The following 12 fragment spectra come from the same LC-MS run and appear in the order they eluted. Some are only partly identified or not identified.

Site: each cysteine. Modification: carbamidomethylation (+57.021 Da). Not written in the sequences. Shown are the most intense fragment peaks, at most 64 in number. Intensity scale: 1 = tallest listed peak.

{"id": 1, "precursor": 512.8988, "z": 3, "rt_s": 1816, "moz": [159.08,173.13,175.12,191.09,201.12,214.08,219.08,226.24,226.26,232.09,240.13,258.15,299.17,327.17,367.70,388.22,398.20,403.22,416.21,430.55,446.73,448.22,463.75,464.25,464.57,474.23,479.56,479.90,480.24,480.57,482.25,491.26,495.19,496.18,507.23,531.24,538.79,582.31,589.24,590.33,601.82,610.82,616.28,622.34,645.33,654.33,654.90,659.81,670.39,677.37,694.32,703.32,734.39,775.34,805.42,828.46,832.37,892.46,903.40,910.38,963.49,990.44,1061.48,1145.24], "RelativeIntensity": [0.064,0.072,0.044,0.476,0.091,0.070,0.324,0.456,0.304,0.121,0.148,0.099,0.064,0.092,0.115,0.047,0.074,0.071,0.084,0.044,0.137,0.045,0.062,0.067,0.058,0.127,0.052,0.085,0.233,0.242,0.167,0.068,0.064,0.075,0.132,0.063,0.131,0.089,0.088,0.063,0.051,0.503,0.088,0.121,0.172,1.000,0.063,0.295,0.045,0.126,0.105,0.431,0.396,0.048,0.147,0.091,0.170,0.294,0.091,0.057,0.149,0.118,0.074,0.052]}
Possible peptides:
1) MSGSLASAGSVS(ph)M(ox)KK, high, 98%
Theoretical neutral mass: 1535.6725 Da; Intensity explained: 74%
Annotation: y14-H3PO4(2+) 654.33 | y13-H3PO4(2+) 610.82 | a2 191.09 | y14(2+) 703.32 | y7-H3PO4 734.39 | b2 219.08 | y13(2+) 659.81 | y9-H3PO4 892.46 | p-H3PO4(3+) iso1 480.57 | p-H3PO4(3+) 480.24 | y7 832.37 | y10-H3PO4(2+) 482.25 | y10-H3PO4 963.49 | int GSL-H2O 240.13 | y8-H3PO4 805.42 | y9-H3PO4(2+) 446.73 | p-NH3(3+) 507.23 | y11-H3PO4(2+) 538.79 | y6-H3PO4 677.37 | int SGS 232.09 | y9 990.44 | y7-H3PO4(2+) 367.70 | y14-H2O(2+) 694.32 | int GSL 258.15 | int SL 201.12 | y8 903.40 | y12-H3PO4(2+) 582.31 | b7-H2O 616.28 | y4 589.24 | y10 1061.48 | int SL-CO 173.13 | y8-H3PO4(2+) 403.22 | int SGS-H2O 214.08 | y4-H3PO4 491.26 | int AS 159.08 | y5-H3PO4 590.33 | y10(2+) 531.24 | y6 775.34

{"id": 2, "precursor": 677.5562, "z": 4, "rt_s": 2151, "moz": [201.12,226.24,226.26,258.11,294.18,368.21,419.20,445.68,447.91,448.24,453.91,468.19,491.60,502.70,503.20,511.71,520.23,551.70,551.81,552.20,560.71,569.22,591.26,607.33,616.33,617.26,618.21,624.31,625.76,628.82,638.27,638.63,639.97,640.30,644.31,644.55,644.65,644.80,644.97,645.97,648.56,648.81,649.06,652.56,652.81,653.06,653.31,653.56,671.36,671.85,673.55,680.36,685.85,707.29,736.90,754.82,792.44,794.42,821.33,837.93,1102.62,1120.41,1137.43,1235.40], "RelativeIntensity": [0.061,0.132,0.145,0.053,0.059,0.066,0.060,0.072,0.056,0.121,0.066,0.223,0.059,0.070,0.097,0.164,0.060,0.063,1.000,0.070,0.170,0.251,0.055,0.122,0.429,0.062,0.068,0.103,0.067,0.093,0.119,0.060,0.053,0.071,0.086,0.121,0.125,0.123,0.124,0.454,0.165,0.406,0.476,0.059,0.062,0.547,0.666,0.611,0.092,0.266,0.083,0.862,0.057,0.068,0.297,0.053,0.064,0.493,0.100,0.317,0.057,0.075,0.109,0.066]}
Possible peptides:
1) S(ph)RSNLS(ph)NNSDIQEPGRPPAGHSVK, low, 55%
2) SRS(ph)NLS(ph)NNSDIQEPGRPPAGHSVK, very low, 20%
3) S(ph)RS(ph)NLSNNSDIQEPGRPPAGHSVK, very low, 15%
Too few site-determining ions to place the modification firmly.
Annotation (first sequence): y11(2+) 551.81 | y13(2+) 680.36 | p-H3PO4(4+) iso1 653.31 | p-H3PO4(4+) iso2 653.56 | p-H3PO4(4+) 653.06 | y15(2+) 794.42 | y12(2+) 616.33 | y16(2+) 837.93 | y14(2+) 736.90 | y13-NH3(2+) 671.85 | b10-H3PO4(2+) 569.22 | b8-H3PO4(2+) 468.19 | b9-H3PO4(2+) 511.71 | y12-H2O(2+) 607.33 | b5 638.27 | b10-H3PO4 1137.43 | y13-H2O(2+) 671.36 | b6-H3PO4 707.29 | b10(2+) 618.21 | b11-H3PO4(2+) 625.76 | y13(3+) 453.91 | y11(3+) 368.21 | b10 1235.40 | y8 792.44 | y14(3+) 491.60 | y11 1102.62 | int QE 258.11

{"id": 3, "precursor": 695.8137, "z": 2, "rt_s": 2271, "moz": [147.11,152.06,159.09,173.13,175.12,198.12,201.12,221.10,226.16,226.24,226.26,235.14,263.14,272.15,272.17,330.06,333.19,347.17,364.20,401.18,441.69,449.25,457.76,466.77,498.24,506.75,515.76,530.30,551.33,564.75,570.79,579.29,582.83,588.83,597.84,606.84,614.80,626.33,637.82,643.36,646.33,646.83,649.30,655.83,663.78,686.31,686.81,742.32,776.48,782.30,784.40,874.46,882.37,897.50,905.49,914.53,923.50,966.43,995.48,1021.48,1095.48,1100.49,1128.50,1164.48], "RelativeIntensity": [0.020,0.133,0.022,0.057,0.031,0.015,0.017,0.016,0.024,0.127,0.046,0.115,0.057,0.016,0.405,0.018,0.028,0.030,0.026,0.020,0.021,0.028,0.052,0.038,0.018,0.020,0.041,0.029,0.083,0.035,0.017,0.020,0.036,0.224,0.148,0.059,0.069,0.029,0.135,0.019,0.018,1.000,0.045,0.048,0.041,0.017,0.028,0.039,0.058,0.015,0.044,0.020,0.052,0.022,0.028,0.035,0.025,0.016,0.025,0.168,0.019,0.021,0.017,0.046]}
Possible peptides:
1) YVSS(ph)PKPIS(ph)PR, low, 60%
2) YVS(ph)SPKPIS(ph)PR, very low, 35%
Too few site-determining ions to place the modification firmly.
Annotation (first sequence): p-H3PO4(2+) 646.83 | y2 272.17 | b9-H3PO4 1021.48 | a2 235.14 | y5-H3PO4 551.33 | y7-H3PO4 776.48 | b2 263.14 | y5 649.30 | y9-H3PO4(2+) 515.76 | b6 742.32 | y9(2+) 564.75 | y1 175.12 | p-H2O(2+) 686.81 | int PK 226.16 | y7 874.46 | y9 1128.50

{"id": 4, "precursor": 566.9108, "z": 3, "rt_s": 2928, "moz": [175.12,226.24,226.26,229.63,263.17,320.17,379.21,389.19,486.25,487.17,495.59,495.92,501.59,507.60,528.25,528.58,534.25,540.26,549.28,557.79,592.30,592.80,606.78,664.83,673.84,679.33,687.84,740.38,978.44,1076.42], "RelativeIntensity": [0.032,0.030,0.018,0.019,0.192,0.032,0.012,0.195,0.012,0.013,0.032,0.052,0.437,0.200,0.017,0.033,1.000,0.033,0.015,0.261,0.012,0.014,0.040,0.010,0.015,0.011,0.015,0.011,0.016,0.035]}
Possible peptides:
1) RYS(ph)PPYYS(ph)PPRR, high, 99%
Theoretical neutral mass: 1697.7117 Da; Intensity explained: 65%
Annotation: p-H3PO4(3+) 534.25 | y9-H3PO4(2+) 557.79 | b3-H3PO4 389.19 | y4(2+) 263.17 | y9(2+) 606.78 | b8-H3PO4 1076.42 | y1 175.12 | b2 320.17 | b3 487.17 | b4-H3PO4 486.25 | y6-H3PO4(2+) 379.21

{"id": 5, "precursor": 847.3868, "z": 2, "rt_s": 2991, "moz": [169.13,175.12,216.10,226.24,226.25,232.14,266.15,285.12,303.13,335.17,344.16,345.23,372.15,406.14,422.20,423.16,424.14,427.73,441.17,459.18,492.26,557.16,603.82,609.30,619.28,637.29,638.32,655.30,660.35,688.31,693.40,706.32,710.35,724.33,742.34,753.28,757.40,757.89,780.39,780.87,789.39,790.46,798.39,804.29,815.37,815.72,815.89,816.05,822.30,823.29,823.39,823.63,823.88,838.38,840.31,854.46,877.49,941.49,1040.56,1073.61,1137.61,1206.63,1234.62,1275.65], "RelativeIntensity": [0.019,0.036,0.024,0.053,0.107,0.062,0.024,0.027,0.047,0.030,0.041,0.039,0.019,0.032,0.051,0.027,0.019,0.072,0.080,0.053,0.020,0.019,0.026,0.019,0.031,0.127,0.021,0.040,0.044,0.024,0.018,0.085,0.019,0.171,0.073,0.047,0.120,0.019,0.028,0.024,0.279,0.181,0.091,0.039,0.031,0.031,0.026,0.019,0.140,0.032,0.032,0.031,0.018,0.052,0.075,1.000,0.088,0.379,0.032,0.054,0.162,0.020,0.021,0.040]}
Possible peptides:
1) TGGSSS(ph)PVSPPPAM(ox)IGR, high, 98%
Theoretical neutral mass: 1692.7542 Da; Intensity explained: 65%
Annotation: y8 854.46 | y9 941.49 | y8-CH4SO 790.46 | y11 1137.61 | b9-H2O 822.30 | y7 757.40 | p-H3PO4(2+) 798.39 | y9-CH4SO 877.49 | b9 840.31 | b9-H3PO4 742.34 | y8(2+) 427.73 | y2 232.14 | y11-CH4SO 1073.61 | b6-H3PO4 459.18 | p-H2O(2+) 838.38 | b4 303.13 | b8 753.28 | y6 660.35 | b8-H3PO4 655.30 | y3 345.23 | y1 175.12 | y10 1040.56 | b4-H2O 285.12 | y12-H3PO4(2+) 603.82 | b3 216.10 | int PPA 266.15 | y4 492.26 | y12-H3PO4 1206.63 | b5-H2O 372.15 | b6 557.16 | y7-CH4SO 693.40

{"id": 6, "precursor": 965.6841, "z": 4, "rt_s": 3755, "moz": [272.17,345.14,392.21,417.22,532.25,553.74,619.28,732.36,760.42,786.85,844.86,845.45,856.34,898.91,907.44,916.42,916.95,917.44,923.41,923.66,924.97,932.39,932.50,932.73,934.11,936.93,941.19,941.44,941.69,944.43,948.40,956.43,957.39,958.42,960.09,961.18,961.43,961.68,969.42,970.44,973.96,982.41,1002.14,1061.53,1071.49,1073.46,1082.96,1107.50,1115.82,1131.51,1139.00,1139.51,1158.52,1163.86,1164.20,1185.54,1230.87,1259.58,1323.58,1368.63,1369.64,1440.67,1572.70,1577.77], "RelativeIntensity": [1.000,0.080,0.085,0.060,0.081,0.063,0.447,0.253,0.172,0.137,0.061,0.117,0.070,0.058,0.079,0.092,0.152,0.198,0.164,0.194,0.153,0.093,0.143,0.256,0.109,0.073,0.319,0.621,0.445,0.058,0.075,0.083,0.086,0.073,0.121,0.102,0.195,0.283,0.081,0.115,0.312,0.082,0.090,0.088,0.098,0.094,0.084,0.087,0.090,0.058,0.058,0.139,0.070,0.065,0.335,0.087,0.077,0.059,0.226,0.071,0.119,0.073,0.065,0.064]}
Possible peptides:
1) VASDAADESEHSSEQGQGKPLANSLSSAHLQSMGT(ph)PR, low, 45%
2) VASDAADESEHSSEQGQGKPLANSLSSAHLQS(ph)MGTPR, very low, 10%
3) none of these, low, 45%
Too few site-determining ions to place the modification firmly.
Annotation (first sequence): y2 272.17 | p-H3PO4(4+) iso1 941.44 | p-H3PO4(4+) iso2 941.69 | p-H3PO4(4+) 941.19 | y18(2+) 973.96 | p-NH3(4+) iso1 961.68 | p-NH3(4+) 961.43 | y18-H3PO4(2+) 924.97 | y32(3+) 1139.51 | p-H2O(4+) 961.18 | b30(3+) 1002.14 | y31(3+) 1115.82 | y8 969.42 | int SEQ 345.14 | b19-H2O(2+) 948.40 | b28-H2O(2+) 1368.63 | y7 856.34 | y9(2+) 553.74

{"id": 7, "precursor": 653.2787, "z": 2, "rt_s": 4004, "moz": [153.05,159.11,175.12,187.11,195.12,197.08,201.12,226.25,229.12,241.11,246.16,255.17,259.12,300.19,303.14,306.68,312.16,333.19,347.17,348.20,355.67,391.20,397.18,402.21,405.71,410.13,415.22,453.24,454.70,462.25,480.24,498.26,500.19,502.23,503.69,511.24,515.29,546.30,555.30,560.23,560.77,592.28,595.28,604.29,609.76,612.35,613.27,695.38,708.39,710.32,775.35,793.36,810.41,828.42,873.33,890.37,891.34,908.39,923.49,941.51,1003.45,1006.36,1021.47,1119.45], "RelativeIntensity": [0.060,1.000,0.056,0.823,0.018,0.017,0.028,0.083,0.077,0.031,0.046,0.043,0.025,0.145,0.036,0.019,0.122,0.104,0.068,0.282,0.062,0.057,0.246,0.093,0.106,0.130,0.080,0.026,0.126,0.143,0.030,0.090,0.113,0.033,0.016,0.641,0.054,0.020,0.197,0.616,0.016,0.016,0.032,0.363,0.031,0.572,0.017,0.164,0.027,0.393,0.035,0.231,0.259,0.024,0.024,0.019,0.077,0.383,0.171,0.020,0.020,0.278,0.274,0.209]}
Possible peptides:
1) SVLDT(ph)PLS(ph)SAR, fairly high, 95%
Theoretical neutral mass: 1304.5415 Da; Intensity explained: 78%
Annotation: a2 159.11 | b2 187.11 | y9-H3PO4(2+) 511.24 | y9(2+) 560.23 | y6-H3PO4 612.35 | y6 710.32 | y8-H3PO4 908.39 | p-H3PO4(2+) 604.29 | y8 1006.36 | y9-H3PO4 1021.47 | y7-H3PO4(2+) 397.18 | y7-H3PO4 793.36 | y9 1119.45 | b3 300.19 | int LDT(ph) 410.13 | y8-H3PO4(2+) 454.70 | y4 500.19 | y3 333.19 | y4-H3PO4 402.21 | b5-H3PO4 498.26 | b4 415.22 | int LD 229.12 | y7 891.34 | y6(2+) 355.67 | y1 175.12 | y5-H3PO4 515.29 | y2 246.16 | y10(2+) 609.76 | int LD-CO 201.12 | b7-H3PO4 708.39 | y7-H2O 873.33 | y6-H3PO4(2+) 306.68 | y5 613.27 | y10-H3PO4(2+) 560.77 | y8(2+) 503.69

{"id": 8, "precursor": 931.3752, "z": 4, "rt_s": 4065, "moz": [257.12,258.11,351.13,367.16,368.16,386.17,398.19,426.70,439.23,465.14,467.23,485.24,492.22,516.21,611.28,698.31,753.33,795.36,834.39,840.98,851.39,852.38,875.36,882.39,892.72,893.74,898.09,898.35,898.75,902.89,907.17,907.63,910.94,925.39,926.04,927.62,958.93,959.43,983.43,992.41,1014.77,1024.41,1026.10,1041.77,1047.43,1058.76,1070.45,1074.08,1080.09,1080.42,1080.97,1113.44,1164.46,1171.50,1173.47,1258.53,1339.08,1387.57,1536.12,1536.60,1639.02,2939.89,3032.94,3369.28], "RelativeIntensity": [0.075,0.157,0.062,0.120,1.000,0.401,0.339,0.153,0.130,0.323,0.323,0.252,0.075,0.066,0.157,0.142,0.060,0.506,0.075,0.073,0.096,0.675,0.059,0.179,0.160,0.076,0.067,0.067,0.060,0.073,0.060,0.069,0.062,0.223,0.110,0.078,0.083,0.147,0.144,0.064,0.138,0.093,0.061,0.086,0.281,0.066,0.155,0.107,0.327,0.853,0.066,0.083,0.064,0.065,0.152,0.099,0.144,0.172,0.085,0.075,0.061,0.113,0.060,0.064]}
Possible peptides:
1) EQQVPS(ph)AEPGEYS(ph)PM(ox)PHHSSLSTSMGPSSYEGR, fairly high, 85%
2) none of these, very low, 15%
Theoretical neutral mass: 3721.4739 Da; Intensity explained: 67%
Annotation: b3-H2O 368.16 | y29(3+) iso1 1080.42 | y8 852.38 | y7 795.36 | b3 386.17 | y7(2+) 398.19 | y29(3+) 1080.09 | b4-H2O 467.23 | int PS(ph)AE 465.14 | b4 485.24 | y25(3+) 925.39 | y25(2+) 1387.57 | b2 258.11 | y5 611.28 | y10 1070.45 | y8(2+) 426.70 | y18(2+) iso1 959.43 | y9 983.43 | y6 698.31 | y12 1258.53 | b8-H3PO4 851.39 | y18(2+) 958.93 | y9(2+) 492.22 | y8-H2O 834.39 | int QQ 257.12 | y20(2+) 1080.97 | y11 1171.50

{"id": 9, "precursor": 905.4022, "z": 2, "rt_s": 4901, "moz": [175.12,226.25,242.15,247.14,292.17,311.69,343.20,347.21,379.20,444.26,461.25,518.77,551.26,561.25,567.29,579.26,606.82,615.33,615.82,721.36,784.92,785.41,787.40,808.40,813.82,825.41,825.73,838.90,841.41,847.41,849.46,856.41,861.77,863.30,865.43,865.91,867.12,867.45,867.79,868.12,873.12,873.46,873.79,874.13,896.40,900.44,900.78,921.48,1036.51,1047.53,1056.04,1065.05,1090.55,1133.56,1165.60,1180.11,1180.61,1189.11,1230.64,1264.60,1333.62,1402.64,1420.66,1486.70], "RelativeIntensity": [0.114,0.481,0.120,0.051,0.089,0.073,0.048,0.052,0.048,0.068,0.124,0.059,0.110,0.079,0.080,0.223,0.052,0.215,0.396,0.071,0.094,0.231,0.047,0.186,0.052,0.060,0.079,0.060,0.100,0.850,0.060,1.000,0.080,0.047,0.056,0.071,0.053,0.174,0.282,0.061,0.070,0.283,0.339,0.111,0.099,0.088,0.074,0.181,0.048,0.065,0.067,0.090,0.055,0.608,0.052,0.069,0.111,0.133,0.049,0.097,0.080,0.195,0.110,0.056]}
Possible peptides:
1) KYSS(ph)MPDISGLSMSAR, fairly high, 95%
Theoretical neutral mass: 1808.7838 Da; Intensity explained: 34%
Annotation: p-H3PO4(2+) 856.41 | y11 1133.56 | b5-H3PO4 579.26 | y8 808.40 | y9 921.48 | y1 175.12 | y5 551.26 | y14-H3PO4 1420.66 | p-H2O(2+) 896.40 | y12 1264.60 | b2 292.17 | y11(2+) 567.29 | y13-H3PO4 1333.62 | y7 721.36 | b3 379.20 | y10 1036.51

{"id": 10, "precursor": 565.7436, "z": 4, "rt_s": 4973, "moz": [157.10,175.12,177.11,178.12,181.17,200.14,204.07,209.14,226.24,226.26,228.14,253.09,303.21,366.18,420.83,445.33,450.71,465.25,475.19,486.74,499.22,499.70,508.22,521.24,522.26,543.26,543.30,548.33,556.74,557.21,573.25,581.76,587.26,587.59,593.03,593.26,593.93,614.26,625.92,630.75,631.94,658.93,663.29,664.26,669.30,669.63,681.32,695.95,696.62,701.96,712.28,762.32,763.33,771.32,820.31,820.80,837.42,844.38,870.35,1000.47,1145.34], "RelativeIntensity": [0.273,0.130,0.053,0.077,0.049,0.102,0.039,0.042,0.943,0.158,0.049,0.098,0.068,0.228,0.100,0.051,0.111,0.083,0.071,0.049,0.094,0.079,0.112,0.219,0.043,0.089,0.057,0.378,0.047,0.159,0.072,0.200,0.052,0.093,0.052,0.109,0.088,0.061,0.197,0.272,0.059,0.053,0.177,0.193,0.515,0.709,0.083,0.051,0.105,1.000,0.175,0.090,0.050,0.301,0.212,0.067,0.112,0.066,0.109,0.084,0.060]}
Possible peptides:
1) GVLDHVSEYFDCSHGSS(ph)KR, low, 55%
2) GVLDHVSEYFDCSHGS(ph)SKR, very low, 35%
3) GVLDHVSEYFDCS(ph)HGSSKR, very low, 10%
Too few site-determining ions to place the modification firmly.
Annotation (first sequence): y17(3+) 701.96 | y13-H3PO4(2+) 771.32 | b2 157.10 | y10(2+) 630.75 | int LDH 366.18 | y13(2+) 820.31 | y10-H3PO4(2+) 581.76 | y15(3+) 625.92 | y16(3+) 664.26 | y11-H3PO4(2+) 663.29 | y11(2+) 712.28 | y9(2+) 557.21 | y1 175.12 | y9-H3PO4(2+) 508.22 | b8 837.42 | y8-H3PO4(2+) 450.71 | y10(3+) 420.83 | int DH 253.09 | b9 1000.47 | int VLDH 465.25 | y8(2+) 499.70 | y11(3+) 475.19 | y2 303.21 | y5 614.26 | b18(3+) 695.95 | b5 522.26

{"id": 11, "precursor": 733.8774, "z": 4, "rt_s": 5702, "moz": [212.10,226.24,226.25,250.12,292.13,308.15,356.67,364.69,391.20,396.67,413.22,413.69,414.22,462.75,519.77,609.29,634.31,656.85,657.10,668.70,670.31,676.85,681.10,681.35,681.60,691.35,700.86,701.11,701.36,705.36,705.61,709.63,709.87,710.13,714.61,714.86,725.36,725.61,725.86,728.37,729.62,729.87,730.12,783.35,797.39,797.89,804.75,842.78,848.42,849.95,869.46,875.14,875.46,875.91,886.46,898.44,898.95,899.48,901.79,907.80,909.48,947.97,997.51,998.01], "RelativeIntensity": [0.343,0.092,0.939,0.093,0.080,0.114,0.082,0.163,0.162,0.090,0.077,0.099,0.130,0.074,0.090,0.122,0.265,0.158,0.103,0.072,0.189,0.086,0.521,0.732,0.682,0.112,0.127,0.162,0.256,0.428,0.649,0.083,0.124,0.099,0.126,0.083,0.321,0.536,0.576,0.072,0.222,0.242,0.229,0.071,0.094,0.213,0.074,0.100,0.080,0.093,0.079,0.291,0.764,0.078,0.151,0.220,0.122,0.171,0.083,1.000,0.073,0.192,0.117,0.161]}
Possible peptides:
1) NPPPDAPHLVVTTPDIESLRPKS(ph)PM(ox)K, fairly high, 85%
2) none of these, very low, 15%
Theoretical neutral mass: 2931.4565 Da; Intensity explained: 47%
Annotation: y24(3+) 907.80 | y24(4+) iso1 681.35 | y24(4+) iso2 681.60 | y25(4+) iso1 705.61 | y24(4+) 681.10 | y25(4+) 705.36 | b2 212.10 | p-NH3(4+) iso1 729.87 | p-NH3(4+) iso2 730.12 | p-NH3(4+) 729.62 | y15(2+) 898.44 | y16(2+) 947.97 | y3 391.20 | b19(2+) iso1 998.01 | b14-H2O(2+) 709.87 | b19(2+) 997.51 | y11(2+) 691.35 | b8(2+) 413.69 | y13(2+) 797.39 | b10(2+) 519.77 | b3-NH3 292.13 | y21(3+) 804.75 | y6 783.35

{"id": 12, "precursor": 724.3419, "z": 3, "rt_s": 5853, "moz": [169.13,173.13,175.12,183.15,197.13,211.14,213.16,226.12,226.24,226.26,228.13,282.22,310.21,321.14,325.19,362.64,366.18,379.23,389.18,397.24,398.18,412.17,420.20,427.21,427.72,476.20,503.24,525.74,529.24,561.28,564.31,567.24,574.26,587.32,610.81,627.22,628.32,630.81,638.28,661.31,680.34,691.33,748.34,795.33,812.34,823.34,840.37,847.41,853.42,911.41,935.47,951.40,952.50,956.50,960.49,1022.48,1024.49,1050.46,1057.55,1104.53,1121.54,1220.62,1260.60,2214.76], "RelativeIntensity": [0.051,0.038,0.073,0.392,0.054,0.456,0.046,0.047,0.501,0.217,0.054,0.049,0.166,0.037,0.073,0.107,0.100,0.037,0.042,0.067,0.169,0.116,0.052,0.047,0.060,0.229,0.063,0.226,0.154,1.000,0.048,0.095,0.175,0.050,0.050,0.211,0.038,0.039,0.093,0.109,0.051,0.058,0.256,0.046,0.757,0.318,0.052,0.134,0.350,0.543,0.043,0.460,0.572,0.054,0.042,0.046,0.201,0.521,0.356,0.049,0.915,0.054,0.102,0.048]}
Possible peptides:
1) YPQS(ph)APVQVPLVSSAM(ox)MNR, low, 55%
2) PYQS(ph)APVQVPLVSSAM(ox)MNR, low, 40%
Two adjacent residues could be the other way round.
Annotation (first sequence): y10(2+) 561.28 | y10 1121.54 | y7 812.34 | b9-H3PO4 952.50 | y8 911.41 | b9 1050.46 | b8 951.40 | int PL 211.14 | int PL-CO 183.15 | y10-CH4SO 1057.55 | b8-H3PO4 853.42 | b7 823.34 | y7-CH4SO 748.34 | b5 627.22 | y9 1024.49 | int VPL 310.21 | b5-H3PO4 529.24 | y8-CH4SO 847.41 | y6-CH4SO 661.31 | b11 1260.60 | y4 567.24 | y5 638.28 | int PVQ 325.19 | y1 175.12 | int PLVS 397.24 | y4-CH4SO 503.24 | int PV 197.13 | int VQ 228.13 | y11 1220.62 | y3 420.20 | int PV-CO 169.13 | y11(2+) 610.81 | int PQ 226.12 | int LV 213.16 | y9-CH4SO 960.49 | b3 389.18

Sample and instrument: Taxon: Arabidopsis thaliana. Sample details: strain: Col-0; genotype: wild type; material: root; treatment: abscisic acid (ABA); dose: 50 µM; time: 0 min; extract: phosphopeptide enrichment (HAMMOC). The proteins were cleaved with trypsin. Instrument: Q Exactive, HCD.